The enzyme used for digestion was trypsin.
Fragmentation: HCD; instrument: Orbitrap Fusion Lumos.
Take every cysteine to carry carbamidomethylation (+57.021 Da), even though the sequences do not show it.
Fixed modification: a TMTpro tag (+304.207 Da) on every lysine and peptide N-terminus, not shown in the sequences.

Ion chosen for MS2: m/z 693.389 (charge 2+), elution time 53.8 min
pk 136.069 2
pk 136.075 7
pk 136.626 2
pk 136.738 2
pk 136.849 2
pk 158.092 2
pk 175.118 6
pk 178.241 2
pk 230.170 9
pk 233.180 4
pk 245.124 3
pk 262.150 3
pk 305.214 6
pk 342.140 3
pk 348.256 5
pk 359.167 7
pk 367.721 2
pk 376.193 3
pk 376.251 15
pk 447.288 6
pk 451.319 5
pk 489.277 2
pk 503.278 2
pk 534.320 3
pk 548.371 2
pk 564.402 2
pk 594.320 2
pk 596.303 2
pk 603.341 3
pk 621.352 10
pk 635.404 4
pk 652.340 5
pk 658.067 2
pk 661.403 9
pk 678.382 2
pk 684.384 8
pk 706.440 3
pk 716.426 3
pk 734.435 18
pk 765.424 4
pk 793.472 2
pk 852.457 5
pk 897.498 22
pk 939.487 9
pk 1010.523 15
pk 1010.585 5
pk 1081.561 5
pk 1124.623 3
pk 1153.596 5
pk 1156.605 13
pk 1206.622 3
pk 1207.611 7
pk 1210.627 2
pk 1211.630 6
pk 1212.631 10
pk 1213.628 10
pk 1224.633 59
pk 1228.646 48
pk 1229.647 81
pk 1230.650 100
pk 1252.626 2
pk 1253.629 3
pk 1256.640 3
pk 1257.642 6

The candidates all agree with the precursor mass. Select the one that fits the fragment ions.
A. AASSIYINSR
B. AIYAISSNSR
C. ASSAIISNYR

Option A. Ion types: b and y; matched: 17 for A, 7 for B and 7 for C.

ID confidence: confident
Interpreted peaks: 136.075 [Imm-Y] | 158.092 [y(1)-NH3+] | 175.118 [y(1)+] | 245.124 [y(2)-NH3+] | 262.150 [y(2)+] | 305.214 [intact tag] | 348.256 [a(1)+] | 359.167 [y(3)-NH3+] | 376.193 [y(3)+] | 376.251 [b(1)+] | 447.288 [b(2)+] | 489.277 [y(4)+] | 534.320 [b(3)+] | 603.341 [b(4)-H2O+] | 621.352 [b(4)+] | 652.340 [y(5)+] | 684.384 [precursor-H2O++] | 706.440 [a(5)+] | 716.426 [b(5)-H2O+] | 734.435 [b(5)+] | 765.424 [y(6)+] | 852.457 [y(7)+] | 897.498 [b(6)+] | 939.487 [y(8)+] | 1010.523 [y(9)+] | 1010.585 [b(7)+] | 1124.623 [b(8)+]